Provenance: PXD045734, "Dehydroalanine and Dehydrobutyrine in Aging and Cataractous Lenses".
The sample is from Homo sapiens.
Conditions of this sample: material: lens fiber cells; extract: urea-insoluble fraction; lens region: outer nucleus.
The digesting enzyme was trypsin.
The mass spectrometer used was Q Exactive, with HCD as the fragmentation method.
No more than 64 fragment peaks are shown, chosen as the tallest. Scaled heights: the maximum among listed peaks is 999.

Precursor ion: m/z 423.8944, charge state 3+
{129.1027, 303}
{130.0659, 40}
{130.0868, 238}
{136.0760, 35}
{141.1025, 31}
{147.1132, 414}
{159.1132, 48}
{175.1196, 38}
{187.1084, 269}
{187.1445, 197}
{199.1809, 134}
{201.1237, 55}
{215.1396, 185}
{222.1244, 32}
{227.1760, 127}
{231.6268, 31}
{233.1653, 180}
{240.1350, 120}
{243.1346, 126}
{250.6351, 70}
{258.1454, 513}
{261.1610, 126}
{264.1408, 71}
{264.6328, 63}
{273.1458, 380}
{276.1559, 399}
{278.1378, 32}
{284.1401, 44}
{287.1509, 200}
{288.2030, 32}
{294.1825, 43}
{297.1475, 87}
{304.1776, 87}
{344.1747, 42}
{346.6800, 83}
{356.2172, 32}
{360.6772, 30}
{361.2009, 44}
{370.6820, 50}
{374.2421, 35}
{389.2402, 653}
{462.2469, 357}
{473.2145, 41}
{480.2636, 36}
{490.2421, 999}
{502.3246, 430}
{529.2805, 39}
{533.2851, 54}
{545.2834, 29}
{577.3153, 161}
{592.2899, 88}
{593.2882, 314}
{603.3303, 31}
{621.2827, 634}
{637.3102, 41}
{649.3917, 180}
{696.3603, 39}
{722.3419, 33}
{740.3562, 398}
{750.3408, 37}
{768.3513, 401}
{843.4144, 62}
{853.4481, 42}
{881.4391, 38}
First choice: FRGEMFILEK (confident, 99%)
PTMs: none
Chemical formula: C59H92N14O15S
Calculated mass: 1268.6587 Da
Matched intensity: 76%
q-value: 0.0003
Source protein: Beta-crystallin B1 (CRYBB1, P53674)
Protein positions: 109-118
Organism: Homo sapiens
Specificity: one end was not made by the enzyme
Residues whose order the peaks leave open: F1-R2
Ion assignments:
| m/z | ion |
|---|---|
| 129.1027 | y1-H2O |
| 130.0659 | y2-NH3++ |
| 130.0868 | y1-NH3 |
| 147.1132 | y1 |
| 199.1809 | int IL-CO |
| 215.1396 | int LE-CO |
| 227.1760 | int IL |
| 233.1653 | int FI-CO |
| 243.1346 | int LE |
| 258.1454 | y2-H2O |
| 261.1610 | int FI |
| 276.1559 | y2 |
| 287.1509 | b2-NH3 |
| 304.1776 | b2 |
| 344.1747 | b3-NH3 |
| 356.2172 | int ILE |
| 361.2009 | b3 |
| 374.2421 | int FIL |
| 389.2402 | y3 |
| 462.2469 | a4 |
| 473.2145 | b4-NH3 |
| 490.2421 | b4 |
| 502.3246 | y4 |
| 593.2882 | a5 |
| 621.2827 | b5 |
| 649.3917 | y5 |
| 740.3562 | a6 |
| 750.3408 | b6-H2O |
| 768.3513 | b6 |
| 881.4391 | b7 |